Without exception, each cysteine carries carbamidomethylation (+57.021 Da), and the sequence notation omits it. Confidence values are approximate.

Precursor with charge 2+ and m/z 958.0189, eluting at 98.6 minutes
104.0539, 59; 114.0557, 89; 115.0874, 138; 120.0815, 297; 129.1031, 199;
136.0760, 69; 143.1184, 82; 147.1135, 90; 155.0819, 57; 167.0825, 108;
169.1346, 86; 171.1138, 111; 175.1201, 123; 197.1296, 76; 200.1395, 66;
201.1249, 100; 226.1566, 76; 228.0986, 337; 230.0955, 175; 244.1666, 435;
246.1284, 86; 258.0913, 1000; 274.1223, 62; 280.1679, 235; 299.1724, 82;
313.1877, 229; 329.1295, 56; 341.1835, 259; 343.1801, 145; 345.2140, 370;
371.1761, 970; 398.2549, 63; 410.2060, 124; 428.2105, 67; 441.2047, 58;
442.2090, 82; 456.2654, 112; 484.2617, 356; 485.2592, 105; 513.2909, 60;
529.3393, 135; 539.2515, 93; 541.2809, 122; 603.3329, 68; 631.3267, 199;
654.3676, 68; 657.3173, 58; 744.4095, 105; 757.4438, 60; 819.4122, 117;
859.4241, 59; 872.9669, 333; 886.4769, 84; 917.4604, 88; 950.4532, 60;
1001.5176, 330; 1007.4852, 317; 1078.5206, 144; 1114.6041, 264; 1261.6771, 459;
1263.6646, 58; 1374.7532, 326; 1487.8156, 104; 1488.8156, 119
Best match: VAPCIIFIDEIDAITPK (secure, 99%)
Modifications: only the fixed ones; Chemical formula: C88H143N19O26S; Mass error: +3.1 ppm; Source protein: AAA+ ATPase domain-containing protein (AXG93_312s1050, A0A176W931); Protein positions: 453-469; Protein's organism: Marchantia polymorpha; Order not shown by the fragments: V1-A2, P3-I5, I11-D12, A13-I14
Fragment matches:
- 120.0815: imm. F
- 129.1031: y1-H2O
- 143.1184: a2
- 147.1135: y1
- 171.1138: b2
- 226.1566: y2-H2O
- 244.1666: y2
- 329.1295: internal APC
- 345.2140: y3
- 371.1761: internal PCI
- 484.2617: internal PCII
- 529.3393: y5
- 541.2809: b5
- 631.3267: internal PCIIF
- 654.3676: b6
- 744.4095: internal PCIIFI
- 757.4438: y7
- 872.9669: y15^2
- 886.4769: y8
- 1001.5176: y9
- 1114.6041: y10
- 1261.6771: y11
- 1374.7532: y12

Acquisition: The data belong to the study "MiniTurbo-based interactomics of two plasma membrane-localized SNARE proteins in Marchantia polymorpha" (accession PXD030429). The sample was sourced from Marchantia polymorpha. Protease used: trypsin. Recorded with HCD fragmentation (instrument: Q Exactive).